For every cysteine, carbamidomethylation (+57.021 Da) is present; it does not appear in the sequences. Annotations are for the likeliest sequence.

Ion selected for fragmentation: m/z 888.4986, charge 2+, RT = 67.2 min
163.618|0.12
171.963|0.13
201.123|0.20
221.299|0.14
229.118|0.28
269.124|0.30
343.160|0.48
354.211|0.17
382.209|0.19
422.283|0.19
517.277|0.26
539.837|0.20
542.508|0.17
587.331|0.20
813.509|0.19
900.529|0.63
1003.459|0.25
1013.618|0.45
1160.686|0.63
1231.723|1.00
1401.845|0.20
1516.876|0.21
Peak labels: 587.331 (y5+) | 813.509 (y7+ +LL) | 900.529 (y8+ +S) | 1013.618 (y9+ +L) | 1160.686 (y10+ +F) | 1231.723 (y11+ +A) | 1401.845 (y13+ +GI) | 201.123 (int. LS) | 269.124 (int. PNG) | 382.209 (int. PNGI)
Sequences that fit:
  YPNGIAFLSLLPLAMR (90%)
Modifications: none | Formula: C84H134N20O20S | Error: +1.3 ppm | Matched intensity: 61% | Backbone bonds with an ion: 7 of 15 | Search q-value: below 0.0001 | Taxon: Saccharomyces cerevisiae

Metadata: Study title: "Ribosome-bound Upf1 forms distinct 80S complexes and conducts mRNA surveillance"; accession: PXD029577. In terms of species, the sample is from Saccharomyces cerevisiae. Experimental condition: method: Orbitrap Fusion Lumos, C-terminal FLAG tag dataset. The proteins had been digested by trypsin.